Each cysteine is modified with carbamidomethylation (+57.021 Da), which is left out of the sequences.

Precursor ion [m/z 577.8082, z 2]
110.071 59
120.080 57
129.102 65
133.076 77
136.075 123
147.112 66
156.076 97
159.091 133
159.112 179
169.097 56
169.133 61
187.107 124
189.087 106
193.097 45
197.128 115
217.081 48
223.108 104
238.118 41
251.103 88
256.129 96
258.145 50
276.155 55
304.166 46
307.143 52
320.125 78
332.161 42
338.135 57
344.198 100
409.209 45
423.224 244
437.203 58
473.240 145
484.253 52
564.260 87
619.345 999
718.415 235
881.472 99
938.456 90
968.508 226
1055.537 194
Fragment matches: {"147.112": "y1 +K", "276.155": "y2 +E", "423.224": "y3 +F", "619.345": "y5 +PV", "718.415": "y6 +V", "881.472": "y7 +Y", "968.508": "y8 +S", "1055.537": "y9 +S", "187.107": "b2 +VS", "437.203": "b4 +SY", "129.102": "y1-H2O", "258.145": "y2-H2O", "169.097": "b2-H2O", "256.129": "b3-H2O", "159.112": "a2", "409.209": "a4", "169.133": "int. VP-CO", "197.128": "int. VP", "223.108": "int. SY-CO", "251.103": "int. SY", "320.125": "int. SSY-H2O", "338.135": "int. SSY", "344.198": "int. PVF", "473.240": "int. PVFE", "120.080": "immonium F", "136.075": "immonium Y"}
Proposed peptide: VSSYVPVFEK
Match confidence: secure
Other possibilities: none close
Formula: C55H83N11O16 | Mass error: -0.1 ppm | Explained intensity: 79% | Source protein: ATP-dependent RNA helicase DDX4 (Ddx4, Q61496) | Position in protein: 15-24

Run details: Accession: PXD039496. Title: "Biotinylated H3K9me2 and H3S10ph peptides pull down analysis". Sample origin: Mus musculus. The sample: strain: EGFP-SSC cell line; material: spermatogonial stem cell lysate; treatment: H3S10ph peptide bait; time: 48 h differentiation co-culture; extract: biotin-streptavidin peptide pull-down, on-bead digest. Digestion: trypsin. The data come from Orbitrap Fusion Lumos. Fragments with a clear isotope pattern were recalculated as singly charged ions.